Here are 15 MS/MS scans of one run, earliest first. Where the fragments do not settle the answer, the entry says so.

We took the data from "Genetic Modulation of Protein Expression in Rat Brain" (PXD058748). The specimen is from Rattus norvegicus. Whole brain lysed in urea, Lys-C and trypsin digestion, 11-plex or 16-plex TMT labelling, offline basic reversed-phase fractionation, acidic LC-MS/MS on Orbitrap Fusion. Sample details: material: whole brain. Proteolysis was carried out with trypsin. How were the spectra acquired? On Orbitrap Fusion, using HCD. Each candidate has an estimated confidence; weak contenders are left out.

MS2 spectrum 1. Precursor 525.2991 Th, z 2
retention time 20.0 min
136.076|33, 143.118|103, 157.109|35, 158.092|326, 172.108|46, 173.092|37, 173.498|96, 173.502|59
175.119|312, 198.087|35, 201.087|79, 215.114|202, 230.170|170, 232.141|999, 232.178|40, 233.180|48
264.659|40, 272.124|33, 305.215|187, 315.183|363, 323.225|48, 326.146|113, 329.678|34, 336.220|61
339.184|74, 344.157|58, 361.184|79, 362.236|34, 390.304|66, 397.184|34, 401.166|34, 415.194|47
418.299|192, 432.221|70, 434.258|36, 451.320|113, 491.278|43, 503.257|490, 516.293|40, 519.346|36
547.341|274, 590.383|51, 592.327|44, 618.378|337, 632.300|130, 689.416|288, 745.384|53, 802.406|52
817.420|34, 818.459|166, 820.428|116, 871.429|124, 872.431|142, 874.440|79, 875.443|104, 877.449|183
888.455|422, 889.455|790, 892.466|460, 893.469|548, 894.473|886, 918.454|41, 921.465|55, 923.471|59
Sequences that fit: {"(+304.21)-LEAAEGR": "about even, 45%", "(+304.21)-IEAAEGR": "about even, 45%"}
These differ only by I and L, which have the same mass.
Precursor neutral mass: 1048.584 Da
Ions assigned (first sequence): 175.12: y1 +R, 232.14: y2 +G, 361.18: y3 +E, 432.22: y4 +A, 503.26: y5 +A, 632.30: y6 +E, 418.30: b1 +(+304.21)-L, 547.34: b2 +E, 618.38: b3 +A, 689.42: b4 +A, 818.46: b5 +E, 157.11: y1-18, 158.09: y1-17, 215.11: y2-17, 344.16: y3-17, 415.19: y4-17, 390.30: a1, 519.35: a2, 590.38: a3, 516.29: p-18^2, 173.09: EA-28 internal, 201.09: EA internal, 272.12: EAA internal, 401.17: EAAE internal, 305.22: cleaved tag

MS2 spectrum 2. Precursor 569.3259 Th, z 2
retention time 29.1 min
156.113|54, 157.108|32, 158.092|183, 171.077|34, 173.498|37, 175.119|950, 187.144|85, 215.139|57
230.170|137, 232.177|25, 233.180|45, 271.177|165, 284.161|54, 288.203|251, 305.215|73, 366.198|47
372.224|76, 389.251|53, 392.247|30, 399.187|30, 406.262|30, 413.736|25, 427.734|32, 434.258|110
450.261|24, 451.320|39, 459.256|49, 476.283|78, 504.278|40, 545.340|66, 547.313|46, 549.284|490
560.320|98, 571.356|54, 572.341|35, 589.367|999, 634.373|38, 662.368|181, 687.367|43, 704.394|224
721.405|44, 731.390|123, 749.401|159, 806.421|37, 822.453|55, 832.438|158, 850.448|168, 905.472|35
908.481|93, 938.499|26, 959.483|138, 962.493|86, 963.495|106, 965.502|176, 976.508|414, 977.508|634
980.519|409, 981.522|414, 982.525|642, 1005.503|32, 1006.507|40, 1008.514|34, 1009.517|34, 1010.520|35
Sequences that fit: {"(+304.21)-EDLSTLR": "highly likely, 95%"}
Precursor error: +0.9 ppm | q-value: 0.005 | Precursor neutral mass: 1136.637 Da
Ions assigned: 175.12: y1 +R, 288.20: y2 +L, 389.25: y3 +T, 476.28: y4 +S, 589.37: y5 +L, 704.39: y6 +D, 434.26: b1 +(+304.21)-E, 549.28: b2 +D, 662.37: b3 +L, 749.40: b4 +S, 850.45: b5 +T, 157.11: y1-18, 158.09: y1-17, 271.18: y2-17, 372.22: y3-17, 459.26: y4-17, 571.36: y5-18, 572.34: y5-17, 687.37: y6-17, 731.39: b4-18, 832.44: b5-18, 406.26: a1, 634.37: a3, 721.41: a4, 822.45: a5, 560.32: p-18^2, 187.14: TL-28 internal, 215.14: TL internal, 305.22: cleaved tag

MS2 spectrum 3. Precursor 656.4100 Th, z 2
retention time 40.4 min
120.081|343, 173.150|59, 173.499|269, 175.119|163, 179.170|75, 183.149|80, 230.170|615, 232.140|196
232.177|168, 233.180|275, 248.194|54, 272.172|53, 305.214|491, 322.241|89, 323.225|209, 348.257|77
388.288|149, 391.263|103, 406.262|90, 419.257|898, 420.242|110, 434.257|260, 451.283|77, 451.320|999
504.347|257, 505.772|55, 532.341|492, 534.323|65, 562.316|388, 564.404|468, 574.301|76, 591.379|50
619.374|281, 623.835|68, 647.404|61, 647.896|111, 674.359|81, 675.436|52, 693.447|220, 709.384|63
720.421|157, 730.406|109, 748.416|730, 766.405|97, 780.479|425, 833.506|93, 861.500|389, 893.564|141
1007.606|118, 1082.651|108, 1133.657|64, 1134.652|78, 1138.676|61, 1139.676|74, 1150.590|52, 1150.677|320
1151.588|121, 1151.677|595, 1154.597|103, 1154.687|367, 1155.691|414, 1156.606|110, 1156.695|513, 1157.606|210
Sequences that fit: {"(+304.21)-GGISELK(+304.21)": "more likely than not, 70%", "(+304.21)-GGLSELK(+304.21)": "less likely, 5%"}
These differ only by I and L, which have the same mass.
Precursor neutral mass: 1310.805 Da
Ions assigned (first sequence): 451.32: y1 +K(+304.21), 564.40: y2 +L, 693.45: y3 +E, 780.48: y4 +S, 893.56: y5 +I, 419.26: b2 +(+304.21)-GG, 532.34: b3 +I, 619.37: b4 +S, 748.42: b5 +E, 861.50: b6 +L, 675.44: y3-18, 730.41: b5-18, 391.26: a2, 504.35: a3, 591.38: a4, 720.42: a5, 833.51: a6, 647.40: p-18^2, 647.90: p-17^2, 305.21: cleaved tag

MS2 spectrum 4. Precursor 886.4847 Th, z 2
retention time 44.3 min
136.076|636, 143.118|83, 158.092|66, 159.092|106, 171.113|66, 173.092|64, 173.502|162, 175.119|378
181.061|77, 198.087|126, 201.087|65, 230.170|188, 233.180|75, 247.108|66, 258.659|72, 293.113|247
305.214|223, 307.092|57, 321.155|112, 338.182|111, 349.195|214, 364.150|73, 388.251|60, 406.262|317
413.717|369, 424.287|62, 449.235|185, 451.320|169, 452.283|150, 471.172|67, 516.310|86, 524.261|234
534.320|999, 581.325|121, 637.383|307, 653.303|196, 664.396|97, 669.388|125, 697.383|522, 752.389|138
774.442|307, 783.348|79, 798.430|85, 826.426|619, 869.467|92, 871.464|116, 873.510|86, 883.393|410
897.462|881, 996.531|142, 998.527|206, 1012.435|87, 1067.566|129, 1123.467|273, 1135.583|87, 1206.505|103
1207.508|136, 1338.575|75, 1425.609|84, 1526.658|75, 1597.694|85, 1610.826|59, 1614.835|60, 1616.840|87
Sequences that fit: {"(+304.21)-FEGNFVHGEK(+304.21)": "highly likely, 90%"}
Precursor error: -0.1 ppm | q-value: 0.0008 | Precursor neutral mass: 1770.955 Da
Ions assigned: 451.32: y1 +K(+304.21), 637.38: y3 +GE, 774.44: y4 +H, 873.51: y5 +V, 452.28: b1 +(+304.21)-F, 581.33: b2 +E, 752.39: b4 +GN, 998.53: b6 +FV, 1135.58: b7 +H, 424.29: a1, 305.21: cleaved tag

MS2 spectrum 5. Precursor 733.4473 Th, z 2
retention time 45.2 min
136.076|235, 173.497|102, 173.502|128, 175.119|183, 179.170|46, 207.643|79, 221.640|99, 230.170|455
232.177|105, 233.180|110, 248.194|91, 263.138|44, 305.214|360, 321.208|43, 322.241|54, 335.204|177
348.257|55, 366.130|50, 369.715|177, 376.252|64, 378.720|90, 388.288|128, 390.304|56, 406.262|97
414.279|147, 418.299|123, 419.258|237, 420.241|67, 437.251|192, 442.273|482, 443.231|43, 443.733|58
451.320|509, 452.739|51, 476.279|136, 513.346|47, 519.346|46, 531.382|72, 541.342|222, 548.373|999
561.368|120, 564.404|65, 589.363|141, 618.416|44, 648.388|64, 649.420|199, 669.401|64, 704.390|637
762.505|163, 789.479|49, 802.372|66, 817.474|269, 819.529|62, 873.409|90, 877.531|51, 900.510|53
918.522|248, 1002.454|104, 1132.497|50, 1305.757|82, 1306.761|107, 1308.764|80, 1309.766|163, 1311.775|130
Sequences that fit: {"(+304.21)-NGIDITPK(+304.21)": "almost certain, 98%"}
Precursor error: +0.2 ppm | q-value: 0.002 | From protein: Follistatin-like 5 (Fstl5, A0A096MK67) | Protein positions: 377-384 | Precursor neutral mass: 1464.880 Da
Ions assigned: 451.32: y1 +K(+304.21), 548.37: y2 +P, 649.42: y3 +T, 762.51: y4 +I, 877.53: y5 +D, 419.26: b1 +(+304.21)-N, 476.28: b2 +G, 589.36: b3 +I, 704.39: b4 +D, 817.47: b5 +I, 918.52: b6 +T, 900.51: b6-18, 561.37: a3, 789.48: a5, 305.21: cleaved tag
Likely interfering peptide: (+304.21)-HVQSM(+15.99)YEEAYSDYVR (3+, m/z 733.01): 175.12: y1, 437.25: y3, 541.34: b2, 669.40: b3, 802.37: y6, 873.41: y7, 1002.45: y8

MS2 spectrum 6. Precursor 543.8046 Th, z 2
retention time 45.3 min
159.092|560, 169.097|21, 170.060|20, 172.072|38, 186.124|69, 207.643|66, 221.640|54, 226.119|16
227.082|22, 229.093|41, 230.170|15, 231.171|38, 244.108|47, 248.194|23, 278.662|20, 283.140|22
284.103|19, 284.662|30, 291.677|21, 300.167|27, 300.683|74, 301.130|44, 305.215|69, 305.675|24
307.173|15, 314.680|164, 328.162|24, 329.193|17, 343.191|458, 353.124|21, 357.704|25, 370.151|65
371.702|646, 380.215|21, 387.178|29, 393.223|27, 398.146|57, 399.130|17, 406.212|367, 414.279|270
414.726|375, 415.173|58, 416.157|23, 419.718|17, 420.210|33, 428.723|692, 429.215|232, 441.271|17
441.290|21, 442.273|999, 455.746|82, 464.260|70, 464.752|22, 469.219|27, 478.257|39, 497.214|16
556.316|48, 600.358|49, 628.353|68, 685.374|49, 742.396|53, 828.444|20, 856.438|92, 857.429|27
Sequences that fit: {"(+304.21)-HWGGNVL": "about even, 60%"}
Precursor neutral mass: 1085.595 Da
Ions assigned: 231.17: y2 +VL, 442.27: b1 +(+304.21)-H, 628.35: b2 +W, 685.37: b3 +G, 742.40: b4 +G, 371.70: b4^2, 856.44: b5 +N, 428.72: b5^2, 478.26: b6^2 +V, 419.72: b5-18^2, 420.21: b5-17^2, 414.28: a1, 600.36: a2, 828.44: a5, 172.07: GN internal, 229.09: GGN internal, 244.11: WG internal, 301.13: WGG internal, 328.16: GGNV internal, 415.17: WGGN internal, 159.09: imm W, 305.22: cleaved tag

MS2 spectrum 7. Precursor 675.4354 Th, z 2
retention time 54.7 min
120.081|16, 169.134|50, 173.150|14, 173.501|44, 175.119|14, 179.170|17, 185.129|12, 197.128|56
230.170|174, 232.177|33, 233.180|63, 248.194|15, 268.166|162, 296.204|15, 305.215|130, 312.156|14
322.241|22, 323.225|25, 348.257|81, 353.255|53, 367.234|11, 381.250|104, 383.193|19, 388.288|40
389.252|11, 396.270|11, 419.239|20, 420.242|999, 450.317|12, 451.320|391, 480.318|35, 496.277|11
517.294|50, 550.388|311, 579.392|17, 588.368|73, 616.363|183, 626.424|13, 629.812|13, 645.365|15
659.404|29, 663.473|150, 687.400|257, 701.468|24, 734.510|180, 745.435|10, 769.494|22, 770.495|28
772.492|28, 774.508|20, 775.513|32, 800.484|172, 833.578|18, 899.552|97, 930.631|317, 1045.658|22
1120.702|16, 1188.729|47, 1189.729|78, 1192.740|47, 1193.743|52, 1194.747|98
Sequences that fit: {"(+304.21)-DPVAIVK(+304.21)": "highly likely, 90%"}
Precursor error: -1.0 ppm | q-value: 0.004 | From protein: Large ribosomal subunit protein uL13m (Mrpl13, F7FDQ1) | Protein positions: 99-105 | Precursor neutral mass: 1348.856 Da
Ions assigned: 451.32: y1 +K(+304.21), 550.39: y2 +V, 663.47: y3 +I, 734.51: y4 +A, 833.58: y5 +V, 930.63: y6 +P, 420.24: b1 +(+304.21)-D, 517.29: b2 +P, 616.36: b3 +V, 687.40: b4 +A, 800.48: b5 +I, 899.55: b6 +V, 588.37: a3, 659.40: a4, 772.49: a5, 169.13: PV-28 internal, 185.13: AI internal, 197.13: PV internal, 268.17: PVA internal, 381.25: PVAI internal, 480.32: PVAIV internal, 305.22: cleaved tag

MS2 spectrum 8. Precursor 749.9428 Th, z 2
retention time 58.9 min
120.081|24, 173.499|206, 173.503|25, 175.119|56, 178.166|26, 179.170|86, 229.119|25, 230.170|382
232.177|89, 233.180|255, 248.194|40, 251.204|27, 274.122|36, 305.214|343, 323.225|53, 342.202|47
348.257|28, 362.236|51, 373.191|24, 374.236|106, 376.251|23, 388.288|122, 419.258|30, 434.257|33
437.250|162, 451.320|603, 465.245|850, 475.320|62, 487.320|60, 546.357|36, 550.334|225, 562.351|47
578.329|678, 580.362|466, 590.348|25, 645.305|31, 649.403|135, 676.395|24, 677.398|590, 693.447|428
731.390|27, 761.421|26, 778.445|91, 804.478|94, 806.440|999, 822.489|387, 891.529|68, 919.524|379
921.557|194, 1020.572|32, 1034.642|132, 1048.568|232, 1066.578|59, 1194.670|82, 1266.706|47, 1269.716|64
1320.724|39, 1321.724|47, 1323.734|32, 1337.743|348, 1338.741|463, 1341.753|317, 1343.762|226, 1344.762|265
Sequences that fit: {"(+304.21)-C(+57.02)LVELEK(+304.21)": "about even, 60%"}
Precursor neutral mass: 1497.871 Da
Ions assigned: 451.32: y1 +K(+304.21), 580.36: y2 +E, 693.45: y3 +L, 822.49: y4 +E, 921.56: y5 +V, 1034.64: y6 +L, 465.25: b1 +(+304.21)-C(+57.02), 578.33: b2 +L, 677.40: b3 +V, 806.44: b4 +E, 919.52: b5 +L, 1048.57: b6 +E, 562.35: y2-18, 804.48: y4-18, 437.25: a1, 550.33: a2, 649.40: a3, 778.45: a4, 891.53: a5, 1020.57: a6, 229.12: VE internal, 342.20: LVE internal, 305.21: cleaved tag

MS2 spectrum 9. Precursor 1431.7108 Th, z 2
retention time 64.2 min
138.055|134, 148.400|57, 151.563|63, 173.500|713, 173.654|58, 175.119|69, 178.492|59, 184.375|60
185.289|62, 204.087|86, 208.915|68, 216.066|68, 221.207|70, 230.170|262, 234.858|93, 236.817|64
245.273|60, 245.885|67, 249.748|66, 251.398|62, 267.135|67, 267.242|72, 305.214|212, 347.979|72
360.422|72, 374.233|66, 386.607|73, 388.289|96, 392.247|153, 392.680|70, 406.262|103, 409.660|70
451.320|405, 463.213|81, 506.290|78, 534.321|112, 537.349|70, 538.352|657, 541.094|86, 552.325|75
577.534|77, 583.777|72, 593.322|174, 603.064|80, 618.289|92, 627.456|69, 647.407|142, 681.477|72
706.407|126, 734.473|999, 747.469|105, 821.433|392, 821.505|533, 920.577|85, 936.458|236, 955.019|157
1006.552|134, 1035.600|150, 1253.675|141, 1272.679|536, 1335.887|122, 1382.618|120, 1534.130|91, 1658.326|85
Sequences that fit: {"(+304.21)-SNSLDDSTEEVQSMDVSPVSK(+304.21)": "almost certain, 99%"}
Precursor error: -0.9 ppm | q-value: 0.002 | From protein: MAP7 domain-containing protein 2 (Map7d2, D4A4L4) | Protein positions: 665-685 | Precursor neutral mass: 2861.407 Da
Ions assigned: 451.32: y1 +K(+304.21), 538.35: y2 +S, 734.47: y4 +PV, 821.51: y5 +S, 920.58: y6 +V, 1035.60: y7 +D, 1253.68: y9 +SM, 392.25: b1 +(+304.21)-S, 506.29: b2 +N, 593.32: b3 +S, 706.41: b4 +L, 821.43: b5 +D, 936.46: b6 +D, 1382.62: b10, 305.21: cleaved tag

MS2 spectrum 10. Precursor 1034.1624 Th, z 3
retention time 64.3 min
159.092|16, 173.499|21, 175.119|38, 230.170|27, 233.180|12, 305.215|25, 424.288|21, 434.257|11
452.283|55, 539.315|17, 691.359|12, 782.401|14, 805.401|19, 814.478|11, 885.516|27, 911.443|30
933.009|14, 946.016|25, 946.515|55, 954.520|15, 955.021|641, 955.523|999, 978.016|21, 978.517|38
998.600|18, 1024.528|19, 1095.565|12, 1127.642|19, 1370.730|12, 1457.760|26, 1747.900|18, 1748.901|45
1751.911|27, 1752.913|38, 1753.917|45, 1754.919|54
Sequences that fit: {"(+304.21)-EAGENWQENPETYEDSFYK(+304.21)R": "about even, 60%"}
Precursor neutral mass: 3099.465 Da
Ions assigned: 175.12: y1 +R, 434.26: b1 +(+304.21)-E, 691.36: b4 +AGE, 805.40: b5 +N, 159.09: imm W, 305.22: cleaved tag

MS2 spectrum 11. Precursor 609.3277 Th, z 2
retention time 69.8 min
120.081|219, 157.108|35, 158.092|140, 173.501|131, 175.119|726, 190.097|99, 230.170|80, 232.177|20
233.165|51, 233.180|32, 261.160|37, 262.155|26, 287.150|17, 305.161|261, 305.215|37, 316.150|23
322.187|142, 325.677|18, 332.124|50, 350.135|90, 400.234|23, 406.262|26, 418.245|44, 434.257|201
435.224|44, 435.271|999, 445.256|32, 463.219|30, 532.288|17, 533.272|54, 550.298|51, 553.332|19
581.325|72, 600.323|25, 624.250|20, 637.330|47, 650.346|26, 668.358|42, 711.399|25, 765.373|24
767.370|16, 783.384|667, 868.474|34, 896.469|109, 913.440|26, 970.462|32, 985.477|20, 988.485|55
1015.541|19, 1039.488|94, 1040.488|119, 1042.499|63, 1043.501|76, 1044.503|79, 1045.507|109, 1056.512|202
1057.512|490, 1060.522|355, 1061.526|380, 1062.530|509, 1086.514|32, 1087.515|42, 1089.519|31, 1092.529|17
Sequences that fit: {"(+304.21)-EFSDIFR": "highly likely, 90%"}
Precursor error: -0.4 ppm | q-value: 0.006 | From protein: Vesicle-fusing ATPase (Nsf, Q9QUL6) | Protein positions: 226-232 | Precursor neutral mass: 1216.641 Da
Ions assigned: 175.12: y1 +R, 322.19: y2 +F, 435.27: y3 +I, 550.30: y4 +D, 637.33: y5 +S, 434.26: b1 +(+304.21)-E, 581.33: b2 +F, 668.36: b3 +S, 783.38: b4 +D, 896.47: b5 +I, 157.11: y1-18, 158.09: y1-17, 305.16: y2-17, 418.25: y3-17, 532.29: y4-18, 533.27: y4-17, 767.37: y6-17, 650.35: b3-18, 765.37: b4-18, 406.26: a1, 553.33: a2, 868.47: a5, 600.32: p-18^2, 233.17: IF-28 internal, 261.16: IF internal, 316.15: SDI internal, 332.12: FSD-18 internal, 350.14: FSD internal, 463.22: FSDI internal, 120.08: imm F, 305.22: cleaved tag

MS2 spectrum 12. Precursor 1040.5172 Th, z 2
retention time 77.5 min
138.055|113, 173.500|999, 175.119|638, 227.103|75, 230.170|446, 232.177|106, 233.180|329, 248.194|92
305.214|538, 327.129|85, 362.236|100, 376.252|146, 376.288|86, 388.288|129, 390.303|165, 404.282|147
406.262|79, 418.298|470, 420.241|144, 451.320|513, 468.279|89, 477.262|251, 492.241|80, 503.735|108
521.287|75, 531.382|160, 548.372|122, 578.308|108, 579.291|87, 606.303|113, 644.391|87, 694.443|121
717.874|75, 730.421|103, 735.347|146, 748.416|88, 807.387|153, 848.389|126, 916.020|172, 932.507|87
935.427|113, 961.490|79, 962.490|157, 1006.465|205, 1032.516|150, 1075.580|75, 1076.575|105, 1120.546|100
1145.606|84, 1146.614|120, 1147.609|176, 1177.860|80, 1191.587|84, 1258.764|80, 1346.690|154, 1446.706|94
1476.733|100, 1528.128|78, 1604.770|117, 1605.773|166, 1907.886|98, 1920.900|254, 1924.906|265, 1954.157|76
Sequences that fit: {"(+304.21)-GDEEAEALAC(+57.02)SANALVR": "highly likely, 95%"}
Precursor error: -1.4 ppm | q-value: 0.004 | From protein: Solute carrier family 12 member 9 (Slc12a9, Q66HR0) | Protein positions: 825-841 | Precursor neutral mass: 2079.020 Da
Ions assigned: 175.12: y1 +R, 730.42: y7, 961.49: y9 +AC(+57.02), 1145.61: y11 +AL, 362.24: b1 +(+304.21)-G, 477.26: b2 +D, 606.30: b3 +E, 735.35: b4 +E, 935.43: b6 +AE, 1006.47: b7 +A, 578.31: a3, 305.21: cleaved tag

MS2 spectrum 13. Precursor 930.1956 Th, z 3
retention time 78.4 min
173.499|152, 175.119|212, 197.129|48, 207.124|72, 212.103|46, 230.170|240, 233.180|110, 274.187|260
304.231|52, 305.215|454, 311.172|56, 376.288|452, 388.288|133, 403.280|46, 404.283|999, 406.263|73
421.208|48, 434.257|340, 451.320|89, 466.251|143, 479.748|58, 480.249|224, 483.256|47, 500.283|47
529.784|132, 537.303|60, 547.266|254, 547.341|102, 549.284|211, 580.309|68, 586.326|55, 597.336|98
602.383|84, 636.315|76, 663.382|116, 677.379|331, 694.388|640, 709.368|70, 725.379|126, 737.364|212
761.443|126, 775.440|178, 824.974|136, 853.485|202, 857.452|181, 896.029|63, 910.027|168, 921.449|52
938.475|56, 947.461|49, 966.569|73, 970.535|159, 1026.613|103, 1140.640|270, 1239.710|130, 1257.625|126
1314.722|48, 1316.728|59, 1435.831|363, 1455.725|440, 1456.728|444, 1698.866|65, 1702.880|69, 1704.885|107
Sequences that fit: {"(+304.21)-EDSTPSK(+304.21)PVVGIIYPPPEVR": "almost certain, 99%"}
Precursor error: -0.6 ppm | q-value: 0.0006 | From protein: Splicing factor 3A subunit 1 (Sf3a1, D3ZQM0) | Protein positions: 31-50 | Precursor neutral mass: 2787.565 Da
Ions assigned: 175.12: y1 +R, 274.19: y2 +V, 500.28: y4 +PE, 597.34: y5 +P, 694.39: y6 +P, 857.45: y7 +Y, 970.54: y8 +I, 1140.64: y10 +GI, 1239.71: y11 +V, 1435.83: y13 +PV, 1026.61: y16^2 +PSK(+304.21), 434.26: b1 +(+304.21)-E, 549.28: b2 +D, 636.32: b3 +S, 737.36: b4 +T, 921.45: b6 +PS, 677.38: b7^2 +K(+304.21), 775.44: b9^2 +PV, 824.97: b10^2 +V, 853.49: b11^2 +G, 910.03: b12^2 +I, 966.57: b13^2 +I, 483.26: y4-17, 580.31: y5-17, 406.26: a1, 709.37: a4, 197.13: PV internal, 421.21: PPPE internal, 305.22: cleaved tag

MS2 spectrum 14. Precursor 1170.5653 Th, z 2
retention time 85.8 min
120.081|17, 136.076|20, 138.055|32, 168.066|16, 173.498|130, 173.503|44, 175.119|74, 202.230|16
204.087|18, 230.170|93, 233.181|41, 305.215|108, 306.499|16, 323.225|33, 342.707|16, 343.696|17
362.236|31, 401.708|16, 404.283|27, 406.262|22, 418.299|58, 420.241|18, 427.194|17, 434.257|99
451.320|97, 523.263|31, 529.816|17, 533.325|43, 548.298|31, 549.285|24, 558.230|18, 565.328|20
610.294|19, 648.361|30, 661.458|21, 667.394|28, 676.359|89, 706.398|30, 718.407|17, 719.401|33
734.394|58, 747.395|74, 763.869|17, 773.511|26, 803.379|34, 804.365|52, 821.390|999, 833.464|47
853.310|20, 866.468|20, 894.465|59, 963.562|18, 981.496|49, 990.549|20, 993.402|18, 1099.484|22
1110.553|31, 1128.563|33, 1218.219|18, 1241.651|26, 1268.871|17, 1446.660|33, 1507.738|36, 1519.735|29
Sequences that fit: {"(+304.21)-ENQAFSFLYDPNSQGYR": "almost certain, 99%"}
Precursor error: +0.7 ppm | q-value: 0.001 | From protein: SURP and G-patch domain-containing protein 1 (Sugp1, Q68FU8) | Protein positions: 288-304 | Precursor neutral mass: 2339.116 Da
Ions assigned: 175.12: y1 +R, 523.26: y4 +QGY, 610.29: y5 +S, 821.39: y7 +PN, 1099.48: y9 +YD, 1446.66: y12 +SFL, 434.26: b1 +(+304.21)-E, 548.30: b2 +N, 676.36: b3 +Q, 747.40: b4 +A, 894.47: b5 +F, 981.50: b6 +S, 1128.56: b7 +F, 1241.65: b8 +L, 1519.74: b10 +YD, 803.38: y7-18, 804.37: y7-17, 1110.55: b7-18, 406.26: a1, 648.36: a3, 719.40: a4, 866.47: a5, 427.19: PNSQ internal, 120.08: imm F, 136.08: imm Y, 305.22: cleaved tag

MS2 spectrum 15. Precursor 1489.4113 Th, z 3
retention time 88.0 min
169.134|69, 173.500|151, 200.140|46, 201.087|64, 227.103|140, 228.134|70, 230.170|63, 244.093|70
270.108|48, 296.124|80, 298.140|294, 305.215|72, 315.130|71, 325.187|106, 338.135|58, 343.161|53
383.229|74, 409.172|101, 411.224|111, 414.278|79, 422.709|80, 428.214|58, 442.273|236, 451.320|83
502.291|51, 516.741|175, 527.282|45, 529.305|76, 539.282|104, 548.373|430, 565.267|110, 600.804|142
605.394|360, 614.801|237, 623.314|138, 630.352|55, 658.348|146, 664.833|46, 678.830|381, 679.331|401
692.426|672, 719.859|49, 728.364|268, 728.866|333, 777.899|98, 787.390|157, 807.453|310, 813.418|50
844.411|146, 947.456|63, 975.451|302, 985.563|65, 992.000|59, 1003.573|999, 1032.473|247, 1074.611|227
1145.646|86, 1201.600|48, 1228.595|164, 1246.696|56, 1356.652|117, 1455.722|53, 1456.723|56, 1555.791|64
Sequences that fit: {"(+304.21)-HSEEGMGPVQVVAENLDQPEALQSGPDTTAAPVDSGPK(+304.21)": "almost certain, 99%"}
Precursor error: -1.9 ppm | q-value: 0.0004 | From protein: Proline-rich transmembrane protein 2 (Prrt2, D3ZFB6) | Protein positions: 27-64 | Precursor neutral mass: 4465.212 Da
Ions assigned: 451.32: y1 +K(+304.21), 548.37: y2 +P, 605.39: y3 +G, 692.43: y4 +S, 807.45: y5 +D, 1003.57: y7 +PV, 502.29: y7^2, 1074.61: y8 +A, 1145.65: y9 +A, 1246.70: y10 +T, 1456.72: y26^2, 1555.79: y28^2 +VV, 442.27: b1 +(+304.21)-H, 529.31: b2 +S, 658.35: b3 +E, 787.39: b4 +E, 844.41: b5 +G, 422.71: b5^2, 975.45: b6 +M, 1032.47: b7 +G, 516.74: b7^2, 565.27: b8^2 +P, 1228.60: b9 +V, 614.80: b9^2, 1356.65: b10 +Q, 678.83: b10^2, 1455.72: b11 +V, 728.36: b11^2, 777.90: b12^2 +V, 813.42: b13^2 +A, 985.56: y7-18, 414.28: a1, 630.35: a3, 947.46: a6, 200.14: VQ-28 internal, 201.09: AE internal, 227.10: PE internal, 228.13: VQ internal, 244.09: EN internal, 270.11: GPD internal, 298.14: PEA internal, 315.13: AEN internal, 325.19: PVQ internal, 343.16: NLD internal, 411.22: PEAL internal, 428.21: AENL internal, 539.28: PEALQ internal, 305.22: cleaved tag, 679.33: b10^2 M+1, 728.87: b11^2 M+1